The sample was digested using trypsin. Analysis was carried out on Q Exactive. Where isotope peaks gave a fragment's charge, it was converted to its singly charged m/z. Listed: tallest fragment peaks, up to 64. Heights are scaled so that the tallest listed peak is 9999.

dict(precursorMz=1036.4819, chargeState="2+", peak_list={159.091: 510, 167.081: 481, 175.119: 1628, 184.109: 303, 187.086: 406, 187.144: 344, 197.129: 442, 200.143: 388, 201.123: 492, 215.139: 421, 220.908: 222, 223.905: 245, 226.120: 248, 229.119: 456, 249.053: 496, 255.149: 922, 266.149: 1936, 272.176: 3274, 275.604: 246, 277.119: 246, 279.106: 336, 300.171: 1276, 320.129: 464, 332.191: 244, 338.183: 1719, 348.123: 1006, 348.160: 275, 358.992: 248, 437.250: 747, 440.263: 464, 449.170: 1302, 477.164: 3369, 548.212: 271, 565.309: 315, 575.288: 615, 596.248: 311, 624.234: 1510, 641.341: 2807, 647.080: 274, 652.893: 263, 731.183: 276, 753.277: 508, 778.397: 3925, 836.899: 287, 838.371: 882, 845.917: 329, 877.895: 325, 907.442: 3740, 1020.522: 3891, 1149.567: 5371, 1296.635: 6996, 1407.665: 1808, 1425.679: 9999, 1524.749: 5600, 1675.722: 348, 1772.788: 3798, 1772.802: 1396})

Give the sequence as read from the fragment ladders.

The precursor is at m/z 1036.4819, its charge is 2+, and its neutral mass is 2070.949 Da.

The y ladder begins at 19.018 (water plus a proton) and is read from the C-terminus:
y1 175.119: +156.101 = R
y2 338.183: +163.064 = Y
y3 437.250: +99.067 = V
y5 641.341: +204.091 = a gap (could be F + G, in either order)
y6 778.397: +137.056 = H
y7 907.442: +129.045 = E
y8 1020.522: +113.080 = L/I
y9 1149.567: +129.045 = E
y10 1296.635: +147.068 = F
y11 1425.679: +129.044 = E
y12 1524.749: +99.070 = V
y(n) 1772.788: +248.039 = a stretch that the mass alone does not identify
Delta mass, final y ion to intact peptide (MH+): 299.17 = a gap (could be L/I + W, in either order)

b ladder (N-terminus first), start = proton (1.007):
b2 300.171: +299.164 = a gap (could be L/I + W, in either order)
b(n) 548.212: +248.041 = a stretch that the mass alone does not identify

Reading, N- to C-terminus: <299.164><248.041>VEFELEH<204.091>VYR (unresolved stretches are given as masses). L = Leu or Ile.

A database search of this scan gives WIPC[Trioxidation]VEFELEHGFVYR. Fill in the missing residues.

Gap 299.164 -> WI (299.163)
Gap 248.041 -> PC[Trioxidation] (248.047)
Gap 204.091 -> GF (204.090)
Its calculated mass is 2070.951 Da, and the precursor gives 2070.949.

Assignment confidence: good, 90%
Ion assignments: 159.091 W immonium, 175.119 y1, 201.123 VE-CO internal, 229.119 VE internal, 249.053 PC[Trioxidation] internal, 272.176 a2, 277.119 EF internal, 300.171 b2, 338.183 y2, 348.123 PC[Trioxidation]V internal, 437.250 y3, 477.164 PC[Trioxidation]VE internal, 548.212 b4, 575.288 y9++, 624.234 PC[Trioxidation]VEF internal, 641.341 y5, 753.277 PC[Trioxidation]VEFE internal, 778.397 y6, 838.371 y13++, 877.895 y14-H2O++, 907.442 y7, 1020.522 y8, 1149.567 y9, 1296.635 y10, 1407.665 y11-H2O, 1425.679 y11, 1524.749 y12, 1675.722 y13, 1772.788 y14